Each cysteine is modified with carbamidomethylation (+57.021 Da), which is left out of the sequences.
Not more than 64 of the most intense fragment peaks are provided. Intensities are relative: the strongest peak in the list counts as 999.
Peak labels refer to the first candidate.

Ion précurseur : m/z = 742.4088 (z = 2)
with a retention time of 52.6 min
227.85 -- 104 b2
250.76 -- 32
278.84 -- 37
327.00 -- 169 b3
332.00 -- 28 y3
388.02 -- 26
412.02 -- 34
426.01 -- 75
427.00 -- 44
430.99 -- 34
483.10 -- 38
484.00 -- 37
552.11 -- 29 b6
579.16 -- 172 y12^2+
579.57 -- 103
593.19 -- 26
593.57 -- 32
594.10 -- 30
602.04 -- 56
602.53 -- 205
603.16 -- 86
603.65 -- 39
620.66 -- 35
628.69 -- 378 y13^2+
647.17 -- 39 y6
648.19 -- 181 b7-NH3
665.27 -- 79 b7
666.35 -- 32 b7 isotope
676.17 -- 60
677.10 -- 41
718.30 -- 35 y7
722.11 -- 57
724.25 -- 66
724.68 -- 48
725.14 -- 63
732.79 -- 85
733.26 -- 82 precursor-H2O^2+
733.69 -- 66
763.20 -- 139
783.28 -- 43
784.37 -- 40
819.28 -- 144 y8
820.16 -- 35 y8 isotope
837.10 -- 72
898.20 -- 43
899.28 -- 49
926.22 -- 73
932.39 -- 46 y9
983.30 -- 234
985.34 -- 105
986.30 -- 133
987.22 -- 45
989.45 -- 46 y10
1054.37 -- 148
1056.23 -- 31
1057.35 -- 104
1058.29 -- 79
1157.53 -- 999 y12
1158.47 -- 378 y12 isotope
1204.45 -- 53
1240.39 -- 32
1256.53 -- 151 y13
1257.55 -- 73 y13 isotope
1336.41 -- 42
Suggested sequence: VQVPAGITATVDGQK
Conf.: secure
Chemical formula: C64H110N18O22; Monoisotopic mass: 1482.8042 Da; Error: -0.8 ppm; Matched intensity: 52%; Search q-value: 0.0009; Termini: one end was not made by the enzyme; Order not shown by the fragments: V1-Q2, P4-A5, T10-D12, G13-K15

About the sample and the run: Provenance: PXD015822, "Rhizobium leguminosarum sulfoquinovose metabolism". The sample was sourced from Rhizobium cf. leguminosarum. Cleavage enzyme: trypsin. Data were collected with CID fragmentation on LTQ Orbitrap Elite. Fragment masses are of low resolution, good to about 0.5 m/z.